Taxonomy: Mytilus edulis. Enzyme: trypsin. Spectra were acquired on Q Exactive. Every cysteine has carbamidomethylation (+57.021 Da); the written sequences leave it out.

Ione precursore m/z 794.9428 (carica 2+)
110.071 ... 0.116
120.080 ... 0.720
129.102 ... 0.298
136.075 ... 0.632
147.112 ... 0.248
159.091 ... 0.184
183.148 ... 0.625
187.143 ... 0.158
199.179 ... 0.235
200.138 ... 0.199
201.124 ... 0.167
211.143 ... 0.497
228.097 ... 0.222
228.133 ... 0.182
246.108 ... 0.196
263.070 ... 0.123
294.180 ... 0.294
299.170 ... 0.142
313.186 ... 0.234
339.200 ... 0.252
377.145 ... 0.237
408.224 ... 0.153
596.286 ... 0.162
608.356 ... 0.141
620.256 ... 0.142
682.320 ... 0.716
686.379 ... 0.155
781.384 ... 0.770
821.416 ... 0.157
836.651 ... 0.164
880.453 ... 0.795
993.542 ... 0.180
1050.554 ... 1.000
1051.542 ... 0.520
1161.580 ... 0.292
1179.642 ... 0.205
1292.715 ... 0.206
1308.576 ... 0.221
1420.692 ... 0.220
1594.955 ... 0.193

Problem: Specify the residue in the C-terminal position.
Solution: Lysine, K.

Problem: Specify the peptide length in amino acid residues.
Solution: 14 amino acid residues.

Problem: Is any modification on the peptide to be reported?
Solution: No, there is none to report.

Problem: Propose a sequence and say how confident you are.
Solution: LSPLQGIVVSWDFK
ID confidence: very strong
Other candidates: none

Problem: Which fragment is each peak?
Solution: 120.080 is immonium F, 129.102 is y1-18, 147.112 is y1, 159.091 is immonium W, 183.148 is int PL-28, 201.124 is b2, 211.143 is int PL, 294.180 is y2, 299.170 is int LQG, 339.200 is int PLQ, 682.320 is y5, 686.379 is y12-17(2+), 781.384 is y6, 880.453 is y7, 993.542 is y8, 1050.554 is y9, 1161.580 is y10-17

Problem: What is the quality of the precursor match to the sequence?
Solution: The theoretical value, m/z 794.9403, yields a relative error of +3.1 ppm.